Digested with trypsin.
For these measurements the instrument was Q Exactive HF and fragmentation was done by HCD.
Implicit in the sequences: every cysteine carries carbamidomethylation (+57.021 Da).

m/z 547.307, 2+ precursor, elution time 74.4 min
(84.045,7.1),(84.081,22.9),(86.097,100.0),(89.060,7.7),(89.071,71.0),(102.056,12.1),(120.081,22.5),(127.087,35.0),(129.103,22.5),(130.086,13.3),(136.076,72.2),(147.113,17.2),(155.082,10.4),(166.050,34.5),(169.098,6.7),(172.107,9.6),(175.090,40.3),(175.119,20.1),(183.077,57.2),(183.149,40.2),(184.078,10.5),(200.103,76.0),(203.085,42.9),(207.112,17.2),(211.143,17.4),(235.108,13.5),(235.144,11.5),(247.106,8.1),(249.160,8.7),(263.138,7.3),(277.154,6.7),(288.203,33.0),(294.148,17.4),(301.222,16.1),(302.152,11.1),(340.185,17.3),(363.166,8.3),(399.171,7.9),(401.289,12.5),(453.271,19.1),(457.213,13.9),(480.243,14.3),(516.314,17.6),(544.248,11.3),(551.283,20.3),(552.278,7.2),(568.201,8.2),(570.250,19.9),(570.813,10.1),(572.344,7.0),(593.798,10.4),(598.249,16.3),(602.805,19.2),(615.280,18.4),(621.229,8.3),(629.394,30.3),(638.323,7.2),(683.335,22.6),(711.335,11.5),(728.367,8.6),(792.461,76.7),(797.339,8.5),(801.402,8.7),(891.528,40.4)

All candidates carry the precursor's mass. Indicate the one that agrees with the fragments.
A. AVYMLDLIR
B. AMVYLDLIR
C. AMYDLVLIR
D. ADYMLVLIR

B, which is AMVYLDLIR. Matches among the b and y ions: 5 for A, 9 for B, 5 for C and 3 for D.

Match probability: 99%
Peak annotations:
mz,ion
175.12,y1
288.20,y2
401.29,y3
516.31,y4
629.39,y5
792.46,y6
891.53,y7
203.09,b2
302.15,b3
175.09,a2
86.10,imm(L/I)
136.08,imm(Y)